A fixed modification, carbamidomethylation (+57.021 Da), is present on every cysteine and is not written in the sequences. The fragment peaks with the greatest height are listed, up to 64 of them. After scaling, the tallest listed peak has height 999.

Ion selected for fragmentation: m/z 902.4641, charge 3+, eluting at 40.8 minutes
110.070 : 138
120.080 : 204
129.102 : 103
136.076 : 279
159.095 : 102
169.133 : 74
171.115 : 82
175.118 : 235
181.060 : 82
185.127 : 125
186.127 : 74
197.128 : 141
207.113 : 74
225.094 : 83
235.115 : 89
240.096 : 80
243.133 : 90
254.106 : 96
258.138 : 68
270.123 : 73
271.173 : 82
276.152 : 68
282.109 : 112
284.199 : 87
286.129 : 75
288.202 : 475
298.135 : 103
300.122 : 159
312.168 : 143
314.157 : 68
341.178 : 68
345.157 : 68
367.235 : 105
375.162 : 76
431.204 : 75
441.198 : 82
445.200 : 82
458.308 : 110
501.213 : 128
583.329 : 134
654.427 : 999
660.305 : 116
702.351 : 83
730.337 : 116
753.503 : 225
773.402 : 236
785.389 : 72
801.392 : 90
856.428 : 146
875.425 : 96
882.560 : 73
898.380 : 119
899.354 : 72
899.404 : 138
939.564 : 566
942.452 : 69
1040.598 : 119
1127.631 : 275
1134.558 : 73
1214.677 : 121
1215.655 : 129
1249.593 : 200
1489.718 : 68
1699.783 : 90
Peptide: KTFSHELSDFGLESSTGEVPVVAIR
Assignment confidence: 0.90
Other candidates: none found
Elemental formula: C120H189N31O40
Monoisotopic mass: 2704.3708 Da
Mass error: -0.1 ppm
Bonds covered: 10 of 24
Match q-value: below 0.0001
From protein: Protein disulfide-isomerase (PDIA3, B7NZF1)
Protein positions: 302-326
Species: Oryctolagus cuniculus
Precursor neutral mass: 2704.370 Da
Order taken from the database: K1-G11, L12-E13, G17-E18, P20-V21, V22-A23
Fragment matches:
  654.43 y6
  939.56 y9
  288.20 y2
  1127.63 y11
  175.12 y1
  753.50 y7
  120.08 immonium F
  1249.59 b11
  197.13 int VP
  110.07 immonium H
  185.13 int AI
  1214.68 y12
  1040.60 y10
  458.31 y4
  367.24 int PVVA
  243.13 int EL
  271.17 y2-NH3
  169.13 int VP-CO

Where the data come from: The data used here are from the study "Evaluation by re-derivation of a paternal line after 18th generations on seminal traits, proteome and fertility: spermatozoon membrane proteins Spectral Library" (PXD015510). This one is from Oryctolagus cuniculus cuniculus. Pooled sperm membrane protein extracts resolved by 1D SDS-PAGE, 5 gel slices in-gel trypsin digested; nanoLC C18 30-min gradient on TripleTOF 5600, data-dependent acquisition for SWATH spectral library. The sample: strain: paternal line R; material: spermatozoa. Digested with trypsin. Instrument: TripleTOF 5600.